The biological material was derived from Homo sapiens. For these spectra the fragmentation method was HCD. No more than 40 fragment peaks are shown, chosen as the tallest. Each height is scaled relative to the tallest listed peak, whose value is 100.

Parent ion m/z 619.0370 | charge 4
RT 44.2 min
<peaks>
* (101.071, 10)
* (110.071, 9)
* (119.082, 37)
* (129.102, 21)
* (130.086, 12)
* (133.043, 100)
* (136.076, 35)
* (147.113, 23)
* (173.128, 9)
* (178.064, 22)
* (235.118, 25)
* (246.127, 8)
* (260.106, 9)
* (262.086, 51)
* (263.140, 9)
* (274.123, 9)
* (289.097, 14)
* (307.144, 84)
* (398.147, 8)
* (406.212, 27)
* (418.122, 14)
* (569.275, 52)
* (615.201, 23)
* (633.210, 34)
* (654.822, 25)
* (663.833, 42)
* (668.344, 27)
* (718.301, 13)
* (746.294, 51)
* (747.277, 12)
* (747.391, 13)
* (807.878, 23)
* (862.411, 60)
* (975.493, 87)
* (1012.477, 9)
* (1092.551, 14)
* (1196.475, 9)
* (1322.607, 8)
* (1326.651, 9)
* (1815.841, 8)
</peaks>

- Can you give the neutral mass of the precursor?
  2472.119 Da. Working: subtract the proton mass 1.00728 from the m/z, then multiply by 4.

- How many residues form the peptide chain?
  21 amino acid residues.

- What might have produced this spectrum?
  C(cam)PC(cam)ASGLLC(cam)QPHSHSLVYVC(cam)K (99%)

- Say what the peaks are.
  - Imm-Q, 101.071
- Imm-H, 110.071
- y1-H2O, 129.102
- y1-NH3, 130.086
- a1, 133.043
- Imm-Y, 136.076
- y1, 147.113
- internal PH, 235.118
- internal LC(cam)-CO, 246.127
- internal VC(cam), 260.106
- internal VY, 263.140
- internal LC(cam), 274.123
- internal C(cam)Q, 289.097
- y2, 307.144
- y3, 406.212
- b3, 418.122
- y4, 569.275
- b6-H2O, 615.201
- b6, 633.210
- y11^2+, 663.833
- y5, 668.344
- a7, 718.301
- b7, 746.294
- y13^2+, 807.878
- y9, 1092.551
- y11, 1326.651

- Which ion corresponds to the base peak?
  m/z 133.043 is a1: the first residue (C), charge 1+, minus CO.

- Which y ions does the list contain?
  y1, y2, y3, y4, y5, y9, y11 and y13.